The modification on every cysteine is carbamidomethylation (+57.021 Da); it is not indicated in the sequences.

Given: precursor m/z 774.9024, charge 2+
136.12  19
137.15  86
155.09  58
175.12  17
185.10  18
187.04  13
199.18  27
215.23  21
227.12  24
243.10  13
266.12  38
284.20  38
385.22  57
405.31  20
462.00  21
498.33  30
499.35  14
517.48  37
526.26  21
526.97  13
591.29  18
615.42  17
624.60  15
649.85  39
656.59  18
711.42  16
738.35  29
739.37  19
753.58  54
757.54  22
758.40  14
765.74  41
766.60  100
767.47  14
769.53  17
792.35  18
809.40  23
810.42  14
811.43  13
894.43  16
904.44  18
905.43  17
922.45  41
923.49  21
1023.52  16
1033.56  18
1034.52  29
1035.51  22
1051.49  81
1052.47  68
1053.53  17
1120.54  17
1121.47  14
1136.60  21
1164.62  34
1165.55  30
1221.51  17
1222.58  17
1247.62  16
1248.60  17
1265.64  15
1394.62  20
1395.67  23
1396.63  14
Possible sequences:
* QAQR[+10.0083]EDALELTEK[+8.0142]	very strong, 99%
Calculated monoisotopic mass: 1547.7910 Da; Error: -0.5 ppm; Explained intensity: 59%; Protein: Nucleolar protein 14 (NOP14, P78316); Residues: 208-220; Taxon: Homo sapiens; Measured neutral mass: 1547.790 Da; Stretches of unproven order: Q1-Q3, R4-D6
Annotation: 137.15 -> y1-H2O, 155.09 -> y1, 266.12 -> y2-H2O, 284.20 -> y2, 385.22 -> y3, 405.31 -> b7++, 498.33 -> y4, 526.26 -> b9++, 738.35 -> b6, 765.74 -> precursor-H2O++, 792.35 -> b7-NH3, 809.40 -> b7, 810.42 -> b7 isotope, 811.43 -> y7, 894.43 -> a8, 904.44 -> b8-H2O, 922.45 -> b8, 923.49 -> b8 isotope, 1023.52 -> a9, 1033.56 -> b9-H2O, 1034.52 -> b9-NH3, 1035.51 -> b9-NH3 isotope, 1051.49 -> b9, 1052.47 -> b9 isotope, 1136.60 -> a10, 1164.62 -> b10, 1165.55 -> b10 isotope, 1221.51 -> y10, 1222.58 -> y10 isotope, 1247.62 -> b11-H2O, 1248.60 -> b11-NH3, 1265.64 -> b11, 1394.62 -> b12

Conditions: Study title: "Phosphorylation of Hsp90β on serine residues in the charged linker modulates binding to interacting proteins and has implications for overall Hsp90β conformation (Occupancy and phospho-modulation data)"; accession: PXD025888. Sample from Homo sapiens. For these measurements the instrument was Orbitrap Fusion. Fragment masses are of low resolution, good to about 0.5 m/z.